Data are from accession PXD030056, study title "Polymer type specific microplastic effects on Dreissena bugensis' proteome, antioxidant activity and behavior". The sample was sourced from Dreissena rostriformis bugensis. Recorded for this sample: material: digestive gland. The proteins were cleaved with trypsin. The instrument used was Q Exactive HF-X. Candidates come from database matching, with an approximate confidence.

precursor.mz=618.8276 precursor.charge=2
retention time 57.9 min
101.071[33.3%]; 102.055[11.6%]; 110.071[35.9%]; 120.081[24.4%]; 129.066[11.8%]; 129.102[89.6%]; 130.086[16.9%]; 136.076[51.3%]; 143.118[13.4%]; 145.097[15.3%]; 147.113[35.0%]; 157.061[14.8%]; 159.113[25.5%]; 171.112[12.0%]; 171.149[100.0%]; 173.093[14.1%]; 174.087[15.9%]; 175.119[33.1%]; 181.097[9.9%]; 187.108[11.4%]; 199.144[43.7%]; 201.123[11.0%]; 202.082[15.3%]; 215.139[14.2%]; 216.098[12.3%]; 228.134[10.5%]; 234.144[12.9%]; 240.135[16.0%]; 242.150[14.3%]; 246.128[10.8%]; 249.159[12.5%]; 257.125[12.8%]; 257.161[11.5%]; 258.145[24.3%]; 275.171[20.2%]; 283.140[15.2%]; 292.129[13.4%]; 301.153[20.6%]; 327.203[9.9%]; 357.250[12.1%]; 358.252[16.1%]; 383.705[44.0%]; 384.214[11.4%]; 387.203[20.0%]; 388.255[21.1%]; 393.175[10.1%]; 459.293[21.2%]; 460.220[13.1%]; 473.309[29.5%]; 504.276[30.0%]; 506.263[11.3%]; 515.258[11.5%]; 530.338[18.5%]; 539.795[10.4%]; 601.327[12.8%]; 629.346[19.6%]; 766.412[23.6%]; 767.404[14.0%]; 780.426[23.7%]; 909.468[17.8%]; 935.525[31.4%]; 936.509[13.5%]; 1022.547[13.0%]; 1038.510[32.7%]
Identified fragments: y1+ 147.11 | y2+ 275.17 | y3+ 388.26 | y4+ 459.29 | y7+ 780.43 | y8+ 909.47 | y9+ 1038.51 | b2+ 199.14 | y1-H2O+ 129.10 | y1-NH3+ 130.09 | y2-H2O+ 257.16 | y2-NH3+ 258.15 | a2+ 171.15 | SYAA internal 393.18 | immonium Q 101.07 | immonium E 102.06 | immonium Y 136.08
Candidates, best first:
1) VVEESYAAIQK, very high, 99%
Modifications: none
Theoretical neutral mass: 1235.6398 Da
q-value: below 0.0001
Observed mass: 1235.641 Da